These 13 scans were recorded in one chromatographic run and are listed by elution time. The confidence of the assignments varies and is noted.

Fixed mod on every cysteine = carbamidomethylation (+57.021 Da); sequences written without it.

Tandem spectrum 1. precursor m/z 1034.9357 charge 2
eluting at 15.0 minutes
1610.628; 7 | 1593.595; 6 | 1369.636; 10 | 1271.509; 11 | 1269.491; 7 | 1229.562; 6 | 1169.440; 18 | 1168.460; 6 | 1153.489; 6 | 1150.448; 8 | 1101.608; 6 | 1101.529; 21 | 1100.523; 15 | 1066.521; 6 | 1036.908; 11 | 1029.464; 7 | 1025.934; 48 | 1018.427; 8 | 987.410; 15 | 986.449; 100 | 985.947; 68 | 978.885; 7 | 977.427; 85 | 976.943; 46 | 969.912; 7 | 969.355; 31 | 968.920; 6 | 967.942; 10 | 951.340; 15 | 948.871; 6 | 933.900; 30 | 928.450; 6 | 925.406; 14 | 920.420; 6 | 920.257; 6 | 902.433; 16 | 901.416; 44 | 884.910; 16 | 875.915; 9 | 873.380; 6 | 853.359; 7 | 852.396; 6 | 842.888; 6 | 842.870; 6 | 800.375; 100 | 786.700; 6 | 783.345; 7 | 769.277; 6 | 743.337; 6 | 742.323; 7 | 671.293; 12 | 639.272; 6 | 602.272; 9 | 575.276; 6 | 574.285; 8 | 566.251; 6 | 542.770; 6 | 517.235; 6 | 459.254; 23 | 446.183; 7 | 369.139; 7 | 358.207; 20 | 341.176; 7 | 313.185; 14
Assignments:
  313.185 PSK internal
  341.176 y3-17
  358.207 y3
  369.139 b4-18
  459.254 y4
  574.285 y5
  602.272 b6
  671.293 b7-98
  742.323 b8-98
  769.277 b7
  783.345 y7-17
  800.375 y7
  884.910 y17-98(2+)
  901.416 y8
  925.406 y17-17(2+)
  928.450 y18-98(2+)
  933.900 y17(2+)
  951.340 b9-18
  968.920 y18-17(2+)
  969.355 b9
  977.427 y18(2+)
  985.947 p-98(2+)
  986.449 p-98(2+) iso1
  1025.934 p-18(2+)
  1029.464 y9
  1100.523 y10
  1101.529 y10 iso1
  1150.448 b11-18
  1168.460 b11
  1229.562 y11
  1269.491 b12
  1369.636 y13-98
  1593.595 b15-17
  1610.628 b15
Match: DSPSKSS(ph)AEAQTPEDTPNK
ID confidence: fairly confident
Other possibilities: DSPSKS(ph)SAEAQTPEDTPNK - doubtful
The site of the modification is ambiguous.
Formula: C80H130N23O39P | Intensity explained: 74% | Order not shown by the fragments: P3-S6, P13-E14, P17-K19

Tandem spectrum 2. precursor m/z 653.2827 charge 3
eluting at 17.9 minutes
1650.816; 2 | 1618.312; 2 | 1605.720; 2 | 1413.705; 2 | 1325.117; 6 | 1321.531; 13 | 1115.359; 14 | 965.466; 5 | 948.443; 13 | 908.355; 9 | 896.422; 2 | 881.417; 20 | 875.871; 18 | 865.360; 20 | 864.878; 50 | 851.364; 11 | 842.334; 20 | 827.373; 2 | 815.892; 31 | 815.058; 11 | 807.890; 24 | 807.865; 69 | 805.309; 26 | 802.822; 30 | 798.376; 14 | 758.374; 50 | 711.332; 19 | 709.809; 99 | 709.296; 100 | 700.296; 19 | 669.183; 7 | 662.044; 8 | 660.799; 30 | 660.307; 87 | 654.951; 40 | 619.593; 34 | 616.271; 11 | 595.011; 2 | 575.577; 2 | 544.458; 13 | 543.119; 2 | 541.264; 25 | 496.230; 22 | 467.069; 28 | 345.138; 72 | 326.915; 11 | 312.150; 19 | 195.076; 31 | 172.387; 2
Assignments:
  345.138 b3
  541.264 b5
  660.307 y12-98(2+)
  700.296 y12-18(2+)
  709.296 y12(2+)
  711.332 y6-98
  758.374 y14-98(2+)
  798.376 y7-98
  815.892 y15-98(2+)
  842.334 b15(2+)
  864.878 y15(2+)
  948.443 b9-17
  965.466 b9
Match: TQDPVPPETPSDS(ph)DHKK
ID confidence: tentative
Other possibilities: TQDPVPPETPS(ph)DSDHKK - doubtful
The site of the modification is ambiguous.

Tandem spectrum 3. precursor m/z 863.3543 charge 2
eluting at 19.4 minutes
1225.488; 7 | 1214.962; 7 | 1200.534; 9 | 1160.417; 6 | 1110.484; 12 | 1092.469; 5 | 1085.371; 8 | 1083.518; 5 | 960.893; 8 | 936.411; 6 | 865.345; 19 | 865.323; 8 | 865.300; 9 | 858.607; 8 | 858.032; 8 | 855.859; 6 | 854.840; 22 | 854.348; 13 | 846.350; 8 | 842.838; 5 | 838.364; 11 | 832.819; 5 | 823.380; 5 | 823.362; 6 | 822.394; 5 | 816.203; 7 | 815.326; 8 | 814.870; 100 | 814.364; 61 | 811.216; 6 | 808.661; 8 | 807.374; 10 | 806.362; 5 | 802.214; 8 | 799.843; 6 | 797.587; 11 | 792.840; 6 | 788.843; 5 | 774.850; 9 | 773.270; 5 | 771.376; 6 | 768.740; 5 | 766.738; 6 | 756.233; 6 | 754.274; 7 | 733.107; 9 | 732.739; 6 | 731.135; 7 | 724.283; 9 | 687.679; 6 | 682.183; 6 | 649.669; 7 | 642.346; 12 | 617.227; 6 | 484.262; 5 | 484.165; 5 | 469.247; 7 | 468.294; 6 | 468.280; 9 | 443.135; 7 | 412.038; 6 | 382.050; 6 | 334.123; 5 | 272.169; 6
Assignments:
  272.169 y2
  468.294 y4
  484.165 b4-17
  773.270 b7-17
  814.364 p-98(2+)
  814.870 p-98(2+) iso1
  854.348 p-18(2+)
  854.840 p-17(2+)
  936.411 y8
  1092.469 y10-18
  1110.484 y10
  1160.417 b11-98
  1225.488 y11
Match: QENEDSSDATT(ph)PVPR
ID confidence: leaning
Other possibilities: QENEDSSDAT(ph)TPVPR - doubtful
The site of the modification is ambiguous.

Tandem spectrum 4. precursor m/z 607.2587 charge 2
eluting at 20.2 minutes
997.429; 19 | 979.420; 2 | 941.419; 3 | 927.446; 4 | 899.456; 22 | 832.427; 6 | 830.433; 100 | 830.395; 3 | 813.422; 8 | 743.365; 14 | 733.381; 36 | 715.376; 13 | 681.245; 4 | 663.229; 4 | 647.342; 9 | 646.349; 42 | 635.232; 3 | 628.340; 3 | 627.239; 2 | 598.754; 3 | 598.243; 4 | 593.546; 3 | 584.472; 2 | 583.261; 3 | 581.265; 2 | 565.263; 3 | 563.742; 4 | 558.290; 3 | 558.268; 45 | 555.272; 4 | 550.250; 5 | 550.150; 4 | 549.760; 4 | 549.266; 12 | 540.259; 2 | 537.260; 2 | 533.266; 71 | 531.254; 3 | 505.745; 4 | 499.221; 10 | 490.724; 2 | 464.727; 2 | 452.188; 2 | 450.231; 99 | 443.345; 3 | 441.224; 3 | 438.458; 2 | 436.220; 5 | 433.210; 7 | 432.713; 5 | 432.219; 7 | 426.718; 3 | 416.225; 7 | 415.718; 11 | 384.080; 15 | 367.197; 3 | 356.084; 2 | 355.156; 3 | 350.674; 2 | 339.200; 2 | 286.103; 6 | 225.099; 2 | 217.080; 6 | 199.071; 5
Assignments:
  199.071 b2-18
  217.080 b2
  286.103 b3-98
  356.084 a3
  367.197 y6(2+)
  384.080 b3
  415.718 y7(2+)
  432.219 y3
  450.231 y8-98(2+)
  499.221 y8(2+)
  533.266 y4
  550.150 b5-18
  558.268 p-98(2+)
  563.742 y9(2+)
  583.261 b6-98
  598.243 p-18(2+)
  628.340 y5-18
  646.349 y5
  663.229 b6-18
  681.245 b6
  715.376 y6-18
  733.381 y6
  830.433 y7
  899.456 y8-98
  941.419 b9-98
  979.420 y8-18
  997.429 y8
Match: SES(ph)PSLTQER
ID confidence: confident
Formula: C45H77N14O23P | Intensity explained: 78% | Order not shown by the fragments: Q8-R10

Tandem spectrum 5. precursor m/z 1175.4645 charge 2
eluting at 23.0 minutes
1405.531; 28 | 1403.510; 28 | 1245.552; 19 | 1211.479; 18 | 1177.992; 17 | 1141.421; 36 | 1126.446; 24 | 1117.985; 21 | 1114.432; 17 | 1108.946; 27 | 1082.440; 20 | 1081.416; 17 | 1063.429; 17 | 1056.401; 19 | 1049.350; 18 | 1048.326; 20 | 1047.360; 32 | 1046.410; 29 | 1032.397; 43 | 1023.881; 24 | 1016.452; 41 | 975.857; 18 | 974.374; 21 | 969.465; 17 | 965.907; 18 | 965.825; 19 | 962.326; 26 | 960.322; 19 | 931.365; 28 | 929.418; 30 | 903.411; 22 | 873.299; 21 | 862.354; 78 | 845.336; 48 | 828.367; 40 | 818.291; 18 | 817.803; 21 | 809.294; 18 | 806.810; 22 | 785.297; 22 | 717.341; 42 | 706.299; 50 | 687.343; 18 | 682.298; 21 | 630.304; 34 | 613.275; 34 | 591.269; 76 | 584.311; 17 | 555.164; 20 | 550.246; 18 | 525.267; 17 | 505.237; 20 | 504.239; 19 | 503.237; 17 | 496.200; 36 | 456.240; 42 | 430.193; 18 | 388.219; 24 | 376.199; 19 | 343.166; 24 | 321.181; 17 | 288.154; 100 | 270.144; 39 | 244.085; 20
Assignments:
  270.144 b3-18
  288.154 b3
  430.193 VNES internal
  504.239 y4
  591.269 y5
  613.275 b6-17
  630.304 b6
  706.299 y6
  717.341 b7
  828.367 b8-18
  862.354 y8-98
  873.299 y7
  929.418 b9-18
  960.322 y8
  1047.360 y9
  1063.429 y10-98
  1403.510 y12
Match: SSLVNESETNQNSSS(ph)DSEAER
ID confidence: fairly confident
Other possibilities: SSLVNESETNQNSS(ph)SDSEAER - doubtful
The site of the modification is ambiguous.
Formula: C86H141N28O47P | Intensity explained: 38% | Order not shown by the fragments: S1-L3, V4-E6, E8-T9, N10-N12, E18-R21

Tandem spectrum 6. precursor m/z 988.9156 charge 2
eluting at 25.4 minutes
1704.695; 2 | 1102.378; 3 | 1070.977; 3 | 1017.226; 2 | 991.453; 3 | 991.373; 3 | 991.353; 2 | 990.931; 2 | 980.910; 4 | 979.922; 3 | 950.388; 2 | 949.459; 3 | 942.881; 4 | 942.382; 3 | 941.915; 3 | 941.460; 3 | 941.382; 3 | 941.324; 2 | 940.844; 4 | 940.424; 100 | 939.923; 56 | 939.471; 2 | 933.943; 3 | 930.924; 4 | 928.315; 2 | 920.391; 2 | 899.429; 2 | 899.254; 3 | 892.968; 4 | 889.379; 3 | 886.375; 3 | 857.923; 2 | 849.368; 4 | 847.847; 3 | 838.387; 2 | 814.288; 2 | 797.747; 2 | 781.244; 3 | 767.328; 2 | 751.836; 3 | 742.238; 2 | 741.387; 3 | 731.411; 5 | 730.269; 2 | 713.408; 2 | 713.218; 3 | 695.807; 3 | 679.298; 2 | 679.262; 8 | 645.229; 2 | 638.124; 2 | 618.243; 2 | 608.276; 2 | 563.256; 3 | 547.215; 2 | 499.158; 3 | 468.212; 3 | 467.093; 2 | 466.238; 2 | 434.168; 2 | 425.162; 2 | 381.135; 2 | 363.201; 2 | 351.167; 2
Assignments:
  547.215 b4-17
  679.262 b5
  713.408 y6-18
  731.411 y6
  849.368 b7
  939.923 p-98(2+)
  940.424 p-98(2+) iso1
  979.922 p-18(2+)
Match: RYEDDGIS(ph)DDEIEGKR
ID confidence: tentative

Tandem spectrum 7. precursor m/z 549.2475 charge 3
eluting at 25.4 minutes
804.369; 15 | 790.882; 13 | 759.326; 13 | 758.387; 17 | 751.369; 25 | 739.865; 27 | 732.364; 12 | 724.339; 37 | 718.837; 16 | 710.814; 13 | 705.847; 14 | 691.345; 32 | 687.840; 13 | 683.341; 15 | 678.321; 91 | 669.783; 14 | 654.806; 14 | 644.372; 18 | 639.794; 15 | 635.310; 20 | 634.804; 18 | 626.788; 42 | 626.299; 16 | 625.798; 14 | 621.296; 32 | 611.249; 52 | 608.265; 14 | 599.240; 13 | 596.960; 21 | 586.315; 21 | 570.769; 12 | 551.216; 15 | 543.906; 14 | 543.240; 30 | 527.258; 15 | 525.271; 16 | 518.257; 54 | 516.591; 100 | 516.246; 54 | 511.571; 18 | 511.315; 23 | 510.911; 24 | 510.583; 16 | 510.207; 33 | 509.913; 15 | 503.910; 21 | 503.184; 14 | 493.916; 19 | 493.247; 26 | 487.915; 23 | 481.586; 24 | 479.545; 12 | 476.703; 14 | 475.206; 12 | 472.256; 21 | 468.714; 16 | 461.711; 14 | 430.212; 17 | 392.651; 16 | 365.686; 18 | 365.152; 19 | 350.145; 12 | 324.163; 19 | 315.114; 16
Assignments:
  324.163 b3
  461.711 b8(2+)
  510.207 y4
  516.591 p-98(3+)
  518.257 b9(2+)
  543.240 p-18(3+)
  611.249 y5
  678.321 b6
  724.339 y6
Match: VSHPQEPM(ox)LTAS(ph)PR
ID confidence: fairly confident
Formula: C66H109N20O25PS | Intensity explained: 30% | Order not shown by the fragments: V1-H3, P4-E6, P7-M8, A11-R14

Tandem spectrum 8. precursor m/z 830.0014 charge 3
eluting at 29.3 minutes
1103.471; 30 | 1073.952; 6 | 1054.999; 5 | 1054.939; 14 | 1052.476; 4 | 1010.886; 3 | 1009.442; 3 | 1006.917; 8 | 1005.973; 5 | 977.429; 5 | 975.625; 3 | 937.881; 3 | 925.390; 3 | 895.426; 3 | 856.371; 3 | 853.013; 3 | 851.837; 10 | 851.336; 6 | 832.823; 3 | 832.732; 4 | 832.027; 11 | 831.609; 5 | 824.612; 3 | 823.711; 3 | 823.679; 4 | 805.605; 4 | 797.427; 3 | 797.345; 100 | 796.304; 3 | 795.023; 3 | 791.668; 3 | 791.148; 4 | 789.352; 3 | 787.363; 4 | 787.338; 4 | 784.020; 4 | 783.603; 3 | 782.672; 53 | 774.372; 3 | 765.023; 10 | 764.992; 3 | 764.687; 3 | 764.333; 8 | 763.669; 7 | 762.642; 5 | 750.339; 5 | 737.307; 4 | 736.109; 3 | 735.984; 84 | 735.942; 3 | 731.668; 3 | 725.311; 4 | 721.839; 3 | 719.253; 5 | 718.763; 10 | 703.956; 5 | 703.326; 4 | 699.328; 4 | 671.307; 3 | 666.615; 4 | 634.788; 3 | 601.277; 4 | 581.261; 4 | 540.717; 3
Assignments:
  718.763 y13(2+)
  735.984 y21(3+)
  787.338 b7
  797.345 p-98(3+)
  851.336 y16(2+)
  851.837 y16(2+) iso1
  1005.973 y20-98(2+)
  1052.476 b10
  1054.939 y20(2+)
  1103.471 y21(2+)
Match: TT(ph)PPPGRPPAPSS(ph)EEEDGEAVAH
ID confidence: doubtful
Other possibilities: TT(ph)PPPGRPPAPS(ph)SEEEDGEAVAH - doubtful; T(ph)TPPPGRPPAPSS(ph)EEEDGEAVAH - doubtful; T(ph)TPPPGRPPAPS(ph)SEEEDGEAVAH - doubtful
The site of the modification is ambiguous.

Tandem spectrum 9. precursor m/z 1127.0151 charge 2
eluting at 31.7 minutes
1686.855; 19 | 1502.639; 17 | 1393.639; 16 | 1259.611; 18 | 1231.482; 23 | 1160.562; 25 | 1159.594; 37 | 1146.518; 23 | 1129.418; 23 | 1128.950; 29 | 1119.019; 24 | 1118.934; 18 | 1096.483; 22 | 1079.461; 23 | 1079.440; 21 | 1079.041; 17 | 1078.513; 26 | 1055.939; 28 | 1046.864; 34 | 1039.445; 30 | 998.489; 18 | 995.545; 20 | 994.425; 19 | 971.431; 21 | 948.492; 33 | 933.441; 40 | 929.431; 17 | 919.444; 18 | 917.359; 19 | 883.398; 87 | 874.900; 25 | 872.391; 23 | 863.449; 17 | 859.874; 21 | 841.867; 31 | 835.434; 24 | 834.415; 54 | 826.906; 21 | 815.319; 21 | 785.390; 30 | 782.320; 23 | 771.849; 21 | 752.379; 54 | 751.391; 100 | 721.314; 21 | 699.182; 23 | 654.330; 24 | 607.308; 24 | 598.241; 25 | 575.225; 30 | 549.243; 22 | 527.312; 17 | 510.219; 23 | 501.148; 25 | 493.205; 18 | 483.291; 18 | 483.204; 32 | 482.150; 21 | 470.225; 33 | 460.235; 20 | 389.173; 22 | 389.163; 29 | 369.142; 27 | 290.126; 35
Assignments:
  389.163 b4
  470.225 b5-18
  654.330 y6
  834.415 y17-98(2+)
  883.398 y17(2+)
  1502.639 b15
Match: ATSEVPGSQAS(ph)PNPVPGDGLHR
ID confidence: tentative
Other possibilities: ATSEVPGS(ph)QASPNPVPGDGLHR - doubtful
The site of the modification is ambiguous.

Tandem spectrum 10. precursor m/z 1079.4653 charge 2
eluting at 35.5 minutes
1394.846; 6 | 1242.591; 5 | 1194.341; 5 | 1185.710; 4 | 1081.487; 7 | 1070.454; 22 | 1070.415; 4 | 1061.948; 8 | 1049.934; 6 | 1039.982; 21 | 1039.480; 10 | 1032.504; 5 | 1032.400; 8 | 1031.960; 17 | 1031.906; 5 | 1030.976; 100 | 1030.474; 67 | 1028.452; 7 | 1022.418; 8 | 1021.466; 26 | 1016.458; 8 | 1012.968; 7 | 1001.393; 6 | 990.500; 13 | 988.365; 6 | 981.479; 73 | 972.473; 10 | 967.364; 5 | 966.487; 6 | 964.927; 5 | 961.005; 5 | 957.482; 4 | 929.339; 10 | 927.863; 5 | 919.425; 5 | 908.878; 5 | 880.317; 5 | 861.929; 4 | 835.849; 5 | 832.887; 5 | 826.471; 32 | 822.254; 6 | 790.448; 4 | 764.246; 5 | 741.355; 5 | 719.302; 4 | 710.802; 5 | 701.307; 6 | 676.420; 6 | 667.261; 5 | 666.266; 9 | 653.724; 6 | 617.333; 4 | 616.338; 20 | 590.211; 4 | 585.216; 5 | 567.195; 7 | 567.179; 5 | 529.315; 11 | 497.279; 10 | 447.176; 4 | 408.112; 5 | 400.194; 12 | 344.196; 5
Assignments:
  344.196 y3-17
  400.194 b4-98
  529.315 y5
  567.195 b5-98
  616.338 y6
  666.266 b6-98
  764.246 b6
  826.471 y8
  1030.474 p-98(2+)
  1030.976 p-98(2+) iso1
  1070.454 p-18(2+)
Match: SRSS(ph)S(ph)VGSSSSYPISPAVSR
ID confidence: doubtful
Other possibilities: S(ph)RSSS(ph)VGSSSSYPISPAVSR - doubtful; SRS(ph)SS(ph)VGSSSSYPISPAVSR - doubtful
The site of the modification is ambiguous.

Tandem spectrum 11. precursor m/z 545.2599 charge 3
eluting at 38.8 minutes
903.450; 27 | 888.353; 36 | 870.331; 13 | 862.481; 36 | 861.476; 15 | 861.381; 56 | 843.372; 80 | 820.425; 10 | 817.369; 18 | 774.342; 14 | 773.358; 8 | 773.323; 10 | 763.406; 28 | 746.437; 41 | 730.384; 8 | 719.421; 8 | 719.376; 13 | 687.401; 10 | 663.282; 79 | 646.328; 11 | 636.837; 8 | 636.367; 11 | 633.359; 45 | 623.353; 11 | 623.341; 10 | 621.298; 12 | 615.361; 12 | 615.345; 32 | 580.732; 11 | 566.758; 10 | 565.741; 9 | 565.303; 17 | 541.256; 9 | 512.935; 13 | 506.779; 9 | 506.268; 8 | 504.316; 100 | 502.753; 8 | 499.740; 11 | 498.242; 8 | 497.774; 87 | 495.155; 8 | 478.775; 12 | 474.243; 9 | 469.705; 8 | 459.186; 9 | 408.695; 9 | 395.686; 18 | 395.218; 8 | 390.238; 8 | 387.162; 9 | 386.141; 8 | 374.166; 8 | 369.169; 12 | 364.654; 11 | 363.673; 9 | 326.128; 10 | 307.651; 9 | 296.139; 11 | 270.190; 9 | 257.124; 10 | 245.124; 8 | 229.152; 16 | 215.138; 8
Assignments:
  387.162 b6(2+)
  390.238 y3-17
  395.686 b7-98(2+)
  504.316 y4
  565.741 b9(2+)
  615.345 y5-18
  633.359 y5
  746.437 y6
  773.323 b6
  861.476 y7
  870.331 b7-18
  888.353 b7
  903.450 b8-98
Match: KKYS(ph)DADIEPFLK
ID confidence: tentative
Other possibilities: KKY(ph)SDADIEPFLK - doubtful
The site of the modification is ambiguous.

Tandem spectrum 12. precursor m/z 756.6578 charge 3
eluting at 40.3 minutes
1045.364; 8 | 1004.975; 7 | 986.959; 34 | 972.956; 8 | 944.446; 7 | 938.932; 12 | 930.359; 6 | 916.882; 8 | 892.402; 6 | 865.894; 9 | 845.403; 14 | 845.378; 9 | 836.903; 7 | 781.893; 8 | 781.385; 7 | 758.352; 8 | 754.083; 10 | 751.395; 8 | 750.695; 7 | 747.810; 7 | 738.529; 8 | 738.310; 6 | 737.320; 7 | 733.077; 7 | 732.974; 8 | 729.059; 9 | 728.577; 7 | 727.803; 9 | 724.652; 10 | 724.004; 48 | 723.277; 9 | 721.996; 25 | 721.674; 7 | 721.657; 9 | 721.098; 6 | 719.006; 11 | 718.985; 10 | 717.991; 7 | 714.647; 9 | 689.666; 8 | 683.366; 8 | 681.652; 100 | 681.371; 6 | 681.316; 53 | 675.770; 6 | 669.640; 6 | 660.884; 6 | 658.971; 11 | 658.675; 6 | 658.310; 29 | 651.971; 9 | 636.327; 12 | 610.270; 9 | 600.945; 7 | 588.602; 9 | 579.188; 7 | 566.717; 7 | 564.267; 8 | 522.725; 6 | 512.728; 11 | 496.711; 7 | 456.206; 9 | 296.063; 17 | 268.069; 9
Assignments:
  268.069 a3
  296.063 b3
  579.188 b6
  658.310 y18(3+)
  724.004 p-98(3+)
  738.310 b8-98
  747.810 b15-98(2+)
  836.903 y15-17(2+)
  845.403 y15(2+)
  986.959 y18(2+)
Match: AGS(ph)PGEEQAHSCSTLSLLSEK
ID confidence: tentative

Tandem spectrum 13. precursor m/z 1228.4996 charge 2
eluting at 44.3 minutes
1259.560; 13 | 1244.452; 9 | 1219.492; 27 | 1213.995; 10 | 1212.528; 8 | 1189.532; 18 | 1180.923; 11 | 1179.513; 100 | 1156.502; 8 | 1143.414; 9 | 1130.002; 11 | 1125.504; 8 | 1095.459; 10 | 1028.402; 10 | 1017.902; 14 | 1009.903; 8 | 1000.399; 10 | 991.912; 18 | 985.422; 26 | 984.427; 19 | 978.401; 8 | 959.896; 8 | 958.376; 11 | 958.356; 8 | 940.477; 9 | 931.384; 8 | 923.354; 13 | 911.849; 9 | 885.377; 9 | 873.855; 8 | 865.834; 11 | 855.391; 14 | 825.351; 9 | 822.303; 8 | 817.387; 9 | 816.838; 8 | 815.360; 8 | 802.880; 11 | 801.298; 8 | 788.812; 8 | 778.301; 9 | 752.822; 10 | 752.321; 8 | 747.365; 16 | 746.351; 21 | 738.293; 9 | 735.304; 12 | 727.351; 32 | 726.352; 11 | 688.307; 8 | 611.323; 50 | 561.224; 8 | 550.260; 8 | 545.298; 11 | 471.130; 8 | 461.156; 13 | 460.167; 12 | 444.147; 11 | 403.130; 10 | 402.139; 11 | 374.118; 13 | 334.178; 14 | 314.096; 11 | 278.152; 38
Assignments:
  278.152 y2
  334.178 SFV internal
  374.118 DEE internal
  402.139 b4-18
  403.130 b4-17
  611.323 y5
  726.352 y6
  746.351 b7
  752.321 b14-98(2+)
  752.822 b14-98(2+) iso1
  801.298 b14(2+)
  816.838 b15-98(2+)
  855.391 y7
  865.834 b15(2+)
  923.354 b16(2+)
  958.356 b17-17(2+)
  984.427 y8
  1028.402 b9
  1143.414 b10
  1179.513 p-98(2+)
  1212.528 y10
  1219.492 p-18(2+)
  1244.452 b11
  1259.560 b12-98
Match: SNMSVARS(ph)DDTLDEEDSFVMK
ID confidence: tentative
Other possibilities: S(ph)NMSVARSDDTLDEEDSFVMK - tentative; SNMS(ph)VARSDDTLDEEDSFVMK - doubtful
The site of the modification is ambiguous.

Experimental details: Sampled organism(s): Homo sapiens. The digesting enzyme was trypsin. Instrument of acquisition: autoflex.